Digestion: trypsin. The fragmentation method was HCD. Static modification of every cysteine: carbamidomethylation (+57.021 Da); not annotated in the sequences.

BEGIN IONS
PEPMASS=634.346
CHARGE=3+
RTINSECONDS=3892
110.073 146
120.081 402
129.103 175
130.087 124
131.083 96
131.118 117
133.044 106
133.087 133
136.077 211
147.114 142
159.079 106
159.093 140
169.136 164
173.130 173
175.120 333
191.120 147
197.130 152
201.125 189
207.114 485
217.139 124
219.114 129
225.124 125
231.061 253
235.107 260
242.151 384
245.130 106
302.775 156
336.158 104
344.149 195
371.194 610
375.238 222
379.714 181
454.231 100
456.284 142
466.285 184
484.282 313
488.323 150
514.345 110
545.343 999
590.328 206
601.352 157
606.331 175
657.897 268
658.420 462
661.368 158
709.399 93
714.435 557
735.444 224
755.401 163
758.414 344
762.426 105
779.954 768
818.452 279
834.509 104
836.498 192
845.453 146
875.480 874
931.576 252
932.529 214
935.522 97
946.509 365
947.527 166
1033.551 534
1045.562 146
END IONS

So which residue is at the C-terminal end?
It is arginine (R).

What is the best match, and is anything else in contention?
LQEIPSSISAGCLGLSLR, probability 0.99

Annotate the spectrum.
175.120 y1, 375.238 y3, 488.323 y4, 545.343 y5, 658.420 y6, 818.452 y7, 875.480 y8, 946.509 y9, 1033.551 y10, 242.151 b2, 371.194 b3, 484.282 b4, 755.401 b7, 225.124 b2-NH3, 456.284 a4, 133.044 immonium C(cam)

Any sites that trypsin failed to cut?
No missed sites.

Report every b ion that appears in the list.
b2, b3, b4 and b7.

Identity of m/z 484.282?
The peak at m/z 484.282 is assigned to b4, which represents the first 4 residues (LQEI), charge 1+.

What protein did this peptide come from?
Leucine-rich repeat transmembrane neuronal protein 3 (Lrrtm3, Q8BZ81, Mus musculus), residues 52 to 69 (shared; other genes: 1).